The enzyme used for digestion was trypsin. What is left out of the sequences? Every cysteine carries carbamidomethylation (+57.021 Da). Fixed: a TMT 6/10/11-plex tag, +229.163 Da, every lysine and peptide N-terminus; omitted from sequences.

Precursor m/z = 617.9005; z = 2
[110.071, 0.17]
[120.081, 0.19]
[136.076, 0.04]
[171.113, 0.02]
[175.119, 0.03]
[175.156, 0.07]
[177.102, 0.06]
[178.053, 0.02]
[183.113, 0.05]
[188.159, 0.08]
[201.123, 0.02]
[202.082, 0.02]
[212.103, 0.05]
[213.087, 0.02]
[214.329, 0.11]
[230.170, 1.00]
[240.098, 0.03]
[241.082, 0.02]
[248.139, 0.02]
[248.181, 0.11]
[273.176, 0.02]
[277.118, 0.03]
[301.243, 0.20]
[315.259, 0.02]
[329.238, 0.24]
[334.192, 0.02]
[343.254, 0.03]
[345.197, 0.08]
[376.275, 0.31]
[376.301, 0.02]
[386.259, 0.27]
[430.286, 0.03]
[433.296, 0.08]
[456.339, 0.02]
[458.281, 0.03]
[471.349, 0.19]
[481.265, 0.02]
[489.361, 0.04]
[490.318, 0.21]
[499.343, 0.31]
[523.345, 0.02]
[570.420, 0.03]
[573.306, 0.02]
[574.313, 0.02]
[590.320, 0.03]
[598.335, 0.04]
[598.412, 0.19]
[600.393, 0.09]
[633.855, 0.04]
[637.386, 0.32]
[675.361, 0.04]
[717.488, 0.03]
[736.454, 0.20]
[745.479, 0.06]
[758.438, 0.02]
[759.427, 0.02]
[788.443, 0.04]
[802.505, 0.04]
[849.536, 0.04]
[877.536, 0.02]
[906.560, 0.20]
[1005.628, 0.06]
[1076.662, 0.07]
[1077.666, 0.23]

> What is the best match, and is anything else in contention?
{"VGIVFGGK": "high"}

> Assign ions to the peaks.
120.08 F immonium
171.11 int(GI)
230.17 cleaved tag
301.24 a1
329.24 b1
376.28 y1
386.26 b2
433.30 y2
471.35 a3
490.32 y3
499.34 b3
570.42 a4
598.41 b4
637.39 y4
717.49 a5
736.45 y5
745.48 b5
802.51 b6
849.54 y6
906.56 y7

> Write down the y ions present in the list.
y1, y2, y3, y4, y5, y6 and y7.

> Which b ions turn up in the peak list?
b1, b2, b3, b4, b5 and b6.

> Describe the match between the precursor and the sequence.
Using the theoretical m/z of 617.8998, one obtains an error of +1.1 ppm.